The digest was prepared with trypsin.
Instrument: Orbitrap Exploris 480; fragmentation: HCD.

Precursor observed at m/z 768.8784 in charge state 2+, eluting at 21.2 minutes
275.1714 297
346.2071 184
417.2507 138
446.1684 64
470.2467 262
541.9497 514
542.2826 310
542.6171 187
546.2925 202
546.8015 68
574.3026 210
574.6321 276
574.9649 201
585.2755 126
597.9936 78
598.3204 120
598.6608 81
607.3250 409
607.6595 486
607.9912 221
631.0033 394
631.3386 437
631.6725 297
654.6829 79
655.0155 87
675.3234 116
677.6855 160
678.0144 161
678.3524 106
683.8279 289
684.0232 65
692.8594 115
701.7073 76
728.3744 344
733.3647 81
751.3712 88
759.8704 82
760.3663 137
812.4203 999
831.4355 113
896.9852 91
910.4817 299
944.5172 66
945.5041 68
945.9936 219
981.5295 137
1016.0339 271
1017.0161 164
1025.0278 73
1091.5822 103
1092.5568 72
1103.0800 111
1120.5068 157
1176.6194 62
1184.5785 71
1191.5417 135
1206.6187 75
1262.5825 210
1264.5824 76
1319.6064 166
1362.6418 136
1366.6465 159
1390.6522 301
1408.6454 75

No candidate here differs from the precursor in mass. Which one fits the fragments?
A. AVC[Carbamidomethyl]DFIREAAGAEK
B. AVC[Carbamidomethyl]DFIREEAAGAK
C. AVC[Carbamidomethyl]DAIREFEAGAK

(B)

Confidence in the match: high
Fragment annotation:
275.1714 → y(3)
346.2071 → y(4)
417.2507 → y(5)
446.1684 → b(4)
546.2925 → y(6)
675.3234 → y(7)
683.8279 → y(12)++
733.3647 → y(13)++
759.8704 → p-H2O++
760.3663 → p-NH3++
831.4355 → y(8)
944.5172 → y(9)
1091.5822 → y(10)
1120.5068 → b(9)
1191.5417 → b(10)
1206.6187 → y(11)
1262.5825 → b(11)
1319.6064 → b(12)
1362.6418 → a(13)
1366.6465 → y(12)
1390.6522 → b(13)